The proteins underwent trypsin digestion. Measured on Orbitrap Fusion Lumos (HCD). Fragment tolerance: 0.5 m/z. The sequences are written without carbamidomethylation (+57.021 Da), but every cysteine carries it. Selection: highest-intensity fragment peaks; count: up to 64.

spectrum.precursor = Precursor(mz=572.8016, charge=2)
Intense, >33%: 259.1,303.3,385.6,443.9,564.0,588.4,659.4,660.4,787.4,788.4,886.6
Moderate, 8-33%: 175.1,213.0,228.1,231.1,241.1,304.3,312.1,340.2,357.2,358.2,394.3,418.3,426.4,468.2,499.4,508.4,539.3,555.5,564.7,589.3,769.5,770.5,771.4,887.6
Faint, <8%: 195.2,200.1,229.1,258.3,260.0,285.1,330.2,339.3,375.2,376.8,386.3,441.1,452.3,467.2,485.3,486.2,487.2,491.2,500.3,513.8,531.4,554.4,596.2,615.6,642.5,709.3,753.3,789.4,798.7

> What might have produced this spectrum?
EEVQAGLDKR
Confidence in the match: very strong

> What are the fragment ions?
175.1 is y1; 303.3 is y2; 418.3 is y3; 531.4 is y4; 588.4 is y5; 659.4 is y6; 787.4 is y7; 394.3 is y7++; 886.6 is y8; 443.9 is y8++; 508.4 is y9++; 259.1 is b2; 358.2 is b3; 642.5 is y6-NH3; 769.5 is y7-H2O; 770.5 is y7-NH3; 499.4 is y9-H2O++; 241.1 is b2-H2O; 340.2 is b3-H2O; 468.2 is b4-H2O; 539.3 is b5-H2O; 596.2 is b6-H2O; 709.3 is b7-H2O; 231.1 is a2; 564.0 is p-H2O++; 589.3 is y5 isotope; 660.4 is y6 isotope; 771.4 is y7-NH3 isotope; 788.4 is y7 isotope; 887.6 is y8 isotope

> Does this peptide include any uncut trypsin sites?
Number missed: 1, directly after K9.

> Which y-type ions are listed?
y1, y2, y3, y4, y5, y6, y7, y8 and y9.